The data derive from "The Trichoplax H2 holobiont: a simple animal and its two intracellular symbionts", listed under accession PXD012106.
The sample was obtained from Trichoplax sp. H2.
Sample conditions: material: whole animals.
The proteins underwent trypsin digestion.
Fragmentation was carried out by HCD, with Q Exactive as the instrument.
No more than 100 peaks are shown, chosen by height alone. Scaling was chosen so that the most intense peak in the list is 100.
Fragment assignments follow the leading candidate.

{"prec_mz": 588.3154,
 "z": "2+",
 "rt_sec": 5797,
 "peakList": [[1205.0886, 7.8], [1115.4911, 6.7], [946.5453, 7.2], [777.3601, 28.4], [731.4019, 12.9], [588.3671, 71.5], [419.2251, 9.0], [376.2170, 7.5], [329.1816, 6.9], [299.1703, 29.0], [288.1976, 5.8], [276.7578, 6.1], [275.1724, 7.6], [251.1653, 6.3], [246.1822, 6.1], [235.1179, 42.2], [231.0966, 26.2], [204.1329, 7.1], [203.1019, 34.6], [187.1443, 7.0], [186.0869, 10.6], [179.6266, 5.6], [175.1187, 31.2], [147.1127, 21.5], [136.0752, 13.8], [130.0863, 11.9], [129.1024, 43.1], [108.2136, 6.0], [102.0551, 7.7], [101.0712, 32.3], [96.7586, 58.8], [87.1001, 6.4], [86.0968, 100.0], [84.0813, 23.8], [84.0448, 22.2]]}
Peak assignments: 84.0448 -> imm E-H2O, 84.0813 -> imm K-NH3, 86.0968 -> imm L/I, 87.1001 -> imm L/I iso1, 102.0551 -> imm E, 129.1024 -> y1-H2O, 130.0863 -> y1-NH3, 147.1127 -> y1, 203.1019 -> a2, 204.1329 -> y2, 231.0966 -> b2, 329.1816 -> internal-TLN, 419.2251 -> y4, 731.4019 -> y7
Ranking: {"TETLNVVNTGK": 0.99}
Modifications: none
Formula: C49H86N14O19
Monoisotopic mass: 1174.6194 Da
Precursor error: -2.7 ppm
Explained intensity: 46%
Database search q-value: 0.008
Measured neutral mass: 1174.616 Da
Residues whose order the peaks leave open: T1-E2, T3-L4, N5-V7, N8-T9